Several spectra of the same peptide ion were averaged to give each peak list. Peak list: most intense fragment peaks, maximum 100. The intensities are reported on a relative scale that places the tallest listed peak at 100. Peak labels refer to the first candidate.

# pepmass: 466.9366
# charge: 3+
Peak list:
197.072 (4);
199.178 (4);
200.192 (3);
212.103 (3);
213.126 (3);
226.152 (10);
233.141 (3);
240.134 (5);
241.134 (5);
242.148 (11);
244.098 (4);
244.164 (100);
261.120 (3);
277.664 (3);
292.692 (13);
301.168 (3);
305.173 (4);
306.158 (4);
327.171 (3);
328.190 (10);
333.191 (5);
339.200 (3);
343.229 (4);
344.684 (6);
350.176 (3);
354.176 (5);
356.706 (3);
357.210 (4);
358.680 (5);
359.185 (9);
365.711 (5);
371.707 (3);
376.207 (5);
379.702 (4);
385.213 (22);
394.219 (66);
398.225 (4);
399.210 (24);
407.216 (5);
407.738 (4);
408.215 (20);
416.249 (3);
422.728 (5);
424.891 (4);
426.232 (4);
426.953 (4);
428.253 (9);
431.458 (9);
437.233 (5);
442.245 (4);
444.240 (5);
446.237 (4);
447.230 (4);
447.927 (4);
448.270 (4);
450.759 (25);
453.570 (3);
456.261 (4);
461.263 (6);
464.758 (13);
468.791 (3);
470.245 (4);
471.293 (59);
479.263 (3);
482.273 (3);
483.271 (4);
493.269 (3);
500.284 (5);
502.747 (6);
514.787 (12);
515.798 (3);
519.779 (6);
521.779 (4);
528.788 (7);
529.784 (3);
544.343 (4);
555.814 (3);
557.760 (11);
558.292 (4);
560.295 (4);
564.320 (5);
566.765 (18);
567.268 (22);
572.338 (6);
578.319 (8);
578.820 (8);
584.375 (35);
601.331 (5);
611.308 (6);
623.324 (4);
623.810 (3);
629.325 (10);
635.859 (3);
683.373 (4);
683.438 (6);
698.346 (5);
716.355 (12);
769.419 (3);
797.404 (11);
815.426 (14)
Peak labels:
244.164: y2
471.293: y5
584.375: y6
399.210: b8-H2O^2
408.215: b8^2
815.426: b8
292.692: y6^2
464.758: b9^2
716.355: b7
242.148: internal IGA
797.404: b8-H2O
226.152: y2-H2O
629.325: b6
578.820: b12^2 isotope
578.319: b12^2
528.788: b11^2
519.779: b11-H2O^2
461.263: parent-NH3^3
611.308: b6-H2O
683.438: y7
444.240: internal KESV
698.346: b7-H2O
358.680: b7^2
354.176: b4-H2O
601.331: a6
500.284: b5
447.927: y13^3
343.229: y3
244.098: b3
306.158: b6-H2O^2
357.210: internal SVIG
350.176: b7-NH3^2
493.269: b10^2
482.273: b5-H2O
Peptide matches: {"GGEKKESVIGAVPK": 0.99}
Formula: C61H107N17O20 | Intensity explained: 50% | Protein: Thioredoxin M-type, chloroplastic (TRM1, Q41864) | Residues whose order the peaks leave open: G2-E3, P13-K14

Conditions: Origin (species): Zea mays. Fragment ions were generated by CID.